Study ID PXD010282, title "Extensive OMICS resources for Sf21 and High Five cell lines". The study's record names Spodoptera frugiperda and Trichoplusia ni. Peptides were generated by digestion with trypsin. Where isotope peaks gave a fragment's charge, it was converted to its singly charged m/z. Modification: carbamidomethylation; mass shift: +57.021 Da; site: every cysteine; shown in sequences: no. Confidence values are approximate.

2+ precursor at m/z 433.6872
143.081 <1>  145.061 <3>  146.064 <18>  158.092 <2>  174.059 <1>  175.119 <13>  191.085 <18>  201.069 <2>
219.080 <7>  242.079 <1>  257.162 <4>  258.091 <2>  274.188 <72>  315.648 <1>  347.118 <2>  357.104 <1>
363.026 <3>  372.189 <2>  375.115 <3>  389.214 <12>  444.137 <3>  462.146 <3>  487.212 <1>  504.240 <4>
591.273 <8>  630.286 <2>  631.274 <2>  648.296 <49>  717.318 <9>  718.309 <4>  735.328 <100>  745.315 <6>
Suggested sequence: MSGSDDVR
Match probability: 99%
Modified residues: none
Molecular formula: C32H55N11O15S
Calculated monoisotopic mass: 865.3600 Da
Precursor mass error: -0.2 ppm
Bonds covered: 7 of 7
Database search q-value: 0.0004
Observed mass: 865.360 Da
Marked peaks:
735.328  y7
274.188  y2
648.296  y6
191.085  a2
175.119  y1
389.214  y3
717.318  y7-H2O
591.273  y5
219.080  b2
504.240  y4
257.162  y2-NH3
375.115  int(GSDD)
145.061  int(SG)
258.091  b3-H2O
630.286  y6-H2O
158.092  y1-NH3
631.274  y6-NH3
201.069  b2-H2O
372.189  y3-NH3
347.118  int(SGSD)
315.648  y6-H2O^2+
487.212  y4-NH3